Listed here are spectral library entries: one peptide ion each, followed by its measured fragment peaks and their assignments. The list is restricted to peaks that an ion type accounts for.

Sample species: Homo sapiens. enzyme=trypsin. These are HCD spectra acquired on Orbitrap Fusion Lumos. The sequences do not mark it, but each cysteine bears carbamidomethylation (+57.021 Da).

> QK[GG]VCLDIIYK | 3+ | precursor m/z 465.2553
129.102 : 999 "y1-18", 130.086 : 175 "y1-17"
133.042 : 216 "imm(C(cam))", 136.075 : 763 "imm(Y)"
147.113 : 589 "y1", 310.174 : 999 "y2"
354.176 : 395 "b2-17", 423.260 : 438 "y3"
519.315 : 450 "y4-17", 536.343 : 335 "y4"
613.276 : 265 "b4-17", 651.368 : 915 "y5"
764.443 : 269 "y6"
P(correct): 0.99

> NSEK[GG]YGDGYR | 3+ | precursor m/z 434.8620
136.075 : 999 "imm(Y)", 175.119 : 224 "y1"
395.204 : 608 "y3", 510.232 : 251 "y4"
567.251 : 833 "y5", 730.312 : 350 "y6"
P(correct): 0.99